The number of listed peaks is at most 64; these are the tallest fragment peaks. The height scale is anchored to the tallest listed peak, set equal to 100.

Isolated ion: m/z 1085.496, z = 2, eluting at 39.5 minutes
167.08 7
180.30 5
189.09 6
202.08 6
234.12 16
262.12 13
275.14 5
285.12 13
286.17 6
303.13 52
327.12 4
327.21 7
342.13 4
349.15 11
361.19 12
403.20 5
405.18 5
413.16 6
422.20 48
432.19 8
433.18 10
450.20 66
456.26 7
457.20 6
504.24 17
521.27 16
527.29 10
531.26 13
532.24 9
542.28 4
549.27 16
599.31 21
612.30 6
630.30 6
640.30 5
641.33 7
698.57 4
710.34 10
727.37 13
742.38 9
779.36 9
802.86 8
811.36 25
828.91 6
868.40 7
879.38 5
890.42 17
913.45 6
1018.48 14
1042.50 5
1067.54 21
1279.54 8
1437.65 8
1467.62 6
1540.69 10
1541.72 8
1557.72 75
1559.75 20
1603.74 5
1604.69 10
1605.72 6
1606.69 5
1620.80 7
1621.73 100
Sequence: TSNFVPSSANM[Oxidation]QYQGQQMK[Label:13C(6)15N(2)] [secure]
Mods: oxidation on M11 and a heavy SILAC label on K19
Molecular formula: C84[13C]6H140N24[15N]2O32S2
Matched intensity: 74%
Backbone bonds with an ion: 12 of 18
From protein: RNA-binding protein 33 (RBM33, Q96EV2)
Organism: Homo sapiens
Order not fixed by the main ion series: T1-S2, P6-S7, S8-A9, N10-M11, M18-K19
Fragment annotation: b2 = 189.09, int. SN = 202.08, int. NF-CO = 234.12, int. NF = 262.12, a3 = 275.14, b3-H2O = 285.12, y2 = 286.17, b3 = 303.13, int. SNF = 349.15, int. NFV = 361.19, a4 = 422.20, b4-H2O = 432.19, b4-NH3 = 433.18, b4 = 450.20, int. PSSAN = 457.20, a5 = 521.27, b5-H2O = 531.26, b5-NH3 = 532.24, y4 = 542.28, b5 = 549.27, y5 = 599.31, y6-NH3 = 710.34, y6 = 727.37, y14-CH4SO^2+ = 779.36, y14-NH3^2+ = 802.86, y14^2+ = 811.36, y7 = 890.42, y8 = 1018.48, y10 = 1279.54, y12 = 1437.65, y14-CH4SO = 1557.72, y14-NH3 = 1604.69, y14 = 1621.73

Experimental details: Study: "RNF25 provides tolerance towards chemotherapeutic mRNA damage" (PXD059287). Organism of origin: Homo sapiens. Sample details: strain: HAP1; material: cells; dose: 5 µM; time: 4 hours; extract: diGly (ubiquitin remnant) peptide enrichment. Proteins were cut into peptides with trypsin. MS instrument: Q Exactive Plus | fragmentation: HCD.